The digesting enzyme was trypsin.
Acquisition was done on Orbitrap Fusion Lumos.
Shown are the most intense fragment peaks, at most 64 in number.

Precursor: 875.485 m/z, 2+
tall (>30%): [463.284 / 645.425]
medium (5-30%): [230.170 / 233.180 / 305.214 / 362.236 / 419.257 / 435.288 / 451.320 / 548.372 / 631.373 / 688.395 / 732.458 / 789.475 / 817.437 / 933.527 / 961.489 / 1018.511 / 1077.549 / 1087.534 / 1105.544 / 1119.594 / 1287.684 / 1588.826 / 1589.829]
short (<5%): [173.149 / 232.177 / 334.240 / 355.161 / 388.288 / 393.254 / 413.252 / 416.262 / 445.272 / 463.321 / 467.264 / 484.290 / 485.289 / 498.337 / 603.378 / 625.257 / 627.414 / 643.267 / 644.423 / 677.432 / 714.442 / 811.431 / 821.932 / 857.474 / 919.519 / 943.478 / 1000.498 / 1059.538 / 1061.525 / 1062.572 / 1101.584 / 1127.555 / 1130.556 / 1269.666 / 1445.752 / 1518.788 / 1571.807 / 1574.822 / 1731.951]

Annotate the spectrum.
305.214,intact tag
334.240,a1
355.161,int(PAGE)
362.236,b1
435.288,a2
445.272,b2-H2O
451.320,y1
463.284,b2
548.372,y2
603.378,a4
627.414,y3-H2O
631.373,b4
645.425,y3
688.395,b5
714.442,y4-H2O
732.458,y4
789.475,y5
817.437,b6
933.527,y7
943.478,b8-H2O
961.489,b8
1000.498,b9-H2O
1018.511,b9
1062.572,y8
1077.549,a10
1087.534,b10-H2O
1101.584,y9-H2O
1105.544,b10
1119.594,y9
1269.666,y11-H2O
1287.684,y11

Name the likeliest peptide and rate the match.
* (+304.21)-GTPAGEGSGSPPK(+304.21) - 0.99

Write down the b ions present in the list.
b1, b2, b4, b5, b6, b8, b9 and b10.

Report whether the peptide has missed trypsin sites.
It has none.

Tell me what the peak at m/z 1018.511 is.
The ion b9 accounts for m/z 1018.511: the first 9 residues (GTPAGEGSG), charge 1+.

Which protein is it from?
Alpha-adducin (Add1, Q9QYC0), residues 357 to 369.